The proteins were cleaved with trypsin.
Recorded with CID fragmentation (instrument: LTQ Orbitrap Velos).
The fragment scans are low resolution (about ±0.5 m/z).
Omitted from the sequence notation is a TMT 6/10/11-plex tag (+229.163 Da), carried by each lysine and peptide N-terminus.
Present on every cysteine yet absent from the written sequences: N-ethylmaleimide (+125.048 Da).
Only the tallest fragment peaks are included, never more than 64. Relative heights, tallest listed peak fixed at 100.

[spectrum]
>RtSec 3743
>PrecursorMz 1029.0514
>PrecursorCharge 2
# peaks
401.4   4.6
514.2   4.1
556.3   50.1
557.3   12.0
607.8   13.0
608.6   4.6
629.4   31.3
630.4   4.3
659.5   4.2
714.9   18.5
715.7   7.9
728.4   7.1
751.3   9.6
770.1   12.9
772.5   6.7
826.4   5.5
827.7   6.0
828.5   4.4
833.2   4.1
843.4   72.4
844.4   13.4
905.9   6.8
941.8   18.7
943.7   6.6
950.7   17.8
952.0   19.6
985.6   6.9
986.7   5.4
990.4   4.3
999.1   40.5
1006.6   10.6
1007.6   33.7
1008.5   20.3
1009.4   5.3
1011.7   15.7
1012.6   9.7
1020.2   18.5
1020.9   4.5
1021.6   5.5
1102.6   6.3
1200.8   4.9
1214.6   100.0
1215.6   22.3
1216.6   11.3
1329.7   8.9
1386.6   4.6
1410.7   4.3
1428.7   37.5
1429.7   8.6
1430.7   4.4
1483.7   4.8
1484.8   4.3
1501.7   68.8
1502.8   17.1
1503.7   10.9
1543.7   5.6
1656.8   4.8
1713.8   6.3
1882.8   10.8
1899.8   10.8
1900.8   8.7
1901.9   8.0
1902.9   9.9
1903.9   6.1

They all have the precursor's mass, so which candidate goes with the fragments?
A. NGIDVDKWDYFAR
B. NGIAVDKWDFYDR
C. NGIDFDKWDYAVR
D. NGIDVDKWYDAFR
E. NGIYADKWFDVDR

(A)
Matches among the b and y ions: 23 for A, 11 for B, 12 for C, 20 for D and 9 for E.

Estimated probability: 0.99
Interpreted peaks:
| m/z | ion |
|---|---|
| 514.2 | b3 |
| 556.3 | y4 |
| 557.3 | y4 isotope |
| 607.8 | y7++ |
| 629.4 | b4 |
| 630.4 | b4 isotope |
| 714.9 | y9++ |
| 728.4 | b5 |
| 751.3 | b9++ |
| 772.5 | y10++ |
| 826.4 | b6-NH3 |
| 843.4 | b6 |
| 844.4 | b6 isotope |
| 941.8 | b12++ |
| 1020.2 | p-H2O++ |
| 1200.8 | b7 |
| 1214.6 | y7 |
| 1215.6 | y7 isotope |
| 1329.7 | y8 |
| 1386.6 | b8 |
| 1410.7 | y9-H2O |
| 1428.7 | y9 |
| 1429.7 | y9 isotope |
| 1483.7 | b9-H2O |
| 1501.7 | b9 |
| 1502.8 | b9 isotope |
| 1543.7 | y10 |
| 1656.8 | y11 |
| 1713.8 | y12 |
| 1882.8 | b12 |